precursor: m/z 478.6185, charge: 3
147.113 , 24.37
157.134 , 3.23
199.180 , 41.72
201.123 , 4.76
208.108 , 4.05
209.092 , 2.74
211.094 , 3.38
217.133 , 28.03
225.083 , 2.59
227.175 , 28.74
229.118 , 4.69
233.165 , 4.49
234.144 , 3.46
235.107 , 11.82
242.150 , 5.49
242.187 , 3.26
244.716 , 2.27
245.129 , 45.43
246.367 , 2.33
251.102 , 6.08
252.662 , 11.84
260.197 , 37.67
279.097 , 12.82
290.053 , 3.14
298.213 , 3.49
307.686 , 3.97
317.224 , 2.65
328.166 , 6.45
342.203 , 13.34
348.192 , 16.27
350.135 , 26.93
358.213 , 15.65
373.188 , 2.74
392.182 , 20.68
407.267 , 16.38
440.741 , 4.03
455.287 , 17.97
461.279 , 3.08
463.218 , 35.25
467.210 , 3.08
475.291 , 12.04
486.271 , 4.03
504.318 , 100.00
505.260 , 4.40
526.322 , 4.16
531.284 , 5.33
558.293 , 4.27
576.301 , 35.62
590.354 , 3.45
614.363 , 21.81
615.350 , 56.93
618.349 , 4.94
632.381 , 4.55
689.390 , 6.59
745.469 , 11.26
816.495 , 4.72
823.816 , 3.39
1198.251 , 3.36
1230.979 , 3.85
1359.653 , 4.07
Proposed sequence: LLLDYAIQPFLK - 99%
Modifications: none
Molecular formula: C71H112N14O17
Theoretical neutral mass: 1432.8330 Da
Mass error: +0.5 ppm
Explained intensity: 80%
Bond coverage: 9 of 11
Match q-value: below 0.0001
Ions assigned: y1 at 147.11; a2 at 199.18; int(LD-CO) at 201.12; int(PF-CO) at 217.13; b2 at 227.18; int(LD) at 229.12; int(YA) at 235.11; int(IQ) at 242.15; y2-H2O at 242.19; int(PF) at 245.13; int(DY-CO) at 251.10; y4++ at 252.66; y2 at 260.20; int(DY) at 279.10; int(LLD) at 342.20; int(YAI) at 348.19; int(DYA) at 350.14; int(PFL) at 358.21; int(QPF) at 373.19; int(LDY) at 392.18; y3 at 407.27; b4 at 455.29; int(LDYA) at 463.22; int(IQPF) at 486.27; y4 at 504.32; a5 at 590.35; y5-NH3 at 615.35; b5 at 618.35; y5 at 632.38; b6 at 689.39; y6 at 745.47; y7 at 816.50

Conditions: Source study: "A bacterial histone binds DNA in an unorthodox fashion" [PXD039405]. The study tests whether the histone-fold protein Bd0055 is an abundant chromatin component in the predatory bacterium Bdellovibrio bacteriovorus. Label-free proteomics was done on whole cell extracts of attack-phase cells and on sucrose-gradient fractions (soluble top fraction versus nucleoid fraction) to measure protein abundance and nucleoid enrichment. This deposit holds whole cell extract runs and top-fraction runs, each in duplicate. Sample conditions: organism: Bdellovibrio bacteriovorus; material: cells; extract: whole cell extract; method: Q Exactive, HCD, 120 min gradient. The peptides come from proteins digested with trypsin. Fragmentation used: HCD.